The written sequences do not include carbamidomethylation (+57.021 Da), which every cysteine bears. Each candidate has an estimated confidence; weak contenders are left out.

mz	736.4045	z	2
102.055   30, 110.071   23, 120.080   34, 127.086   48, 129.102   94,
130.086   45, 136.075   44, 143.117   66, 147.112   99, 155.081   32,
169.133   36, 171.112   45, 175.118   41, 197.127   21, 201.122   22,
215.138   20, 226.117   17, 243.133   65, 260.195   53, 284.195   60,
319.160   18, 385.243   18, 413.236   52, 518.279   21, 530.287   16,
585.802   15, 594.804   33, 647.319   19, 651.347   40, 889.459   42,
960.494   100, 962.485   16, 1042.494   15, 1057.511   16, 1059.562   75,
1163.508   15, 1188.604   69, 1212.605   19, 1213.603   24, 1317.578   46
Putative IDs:
#1 GLIEVANKEEELK (confidence 0.99)
Mods: none; Chemical formula: C64H110N16O23; Precursor error: +1.0 ppm; Bonds covered: 9 of 12; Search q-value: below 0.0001; Taxon: Sparus aurata; Stretches of unproven order: G1-L2, N7-K8
Identified fragments: y1 (147.112), y2 (260.195), y4 (518.279), y5 (647.319), y7 (889.459), y8 (960.494), y9 (1059.562), y9++ (530.287), y10 (1188.604), y10++ (594.804), y11++ (651.347), b2 (171.112), b3 (284.195), b4 (413.236), b11 (1212.605), y1-H2O (129.102), y1-NH3 (130.086), y10-H2O++ (585.802), a2 (143.117), a4 (385.243), int. IE-CO (215.138), int. IE (243.133), immonium E (102.055), b11 M+1 (1213.603)

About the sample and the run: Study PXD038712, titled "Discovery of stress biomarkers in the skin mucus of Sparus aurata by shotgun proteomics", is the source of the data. Organism(s): Sparus aurata. Conditions of this sample: material: skin mucus; treatment: hypoxia. Enzyme used for proteolysis: trypsin. Mass spectrometer used: Q Exactive.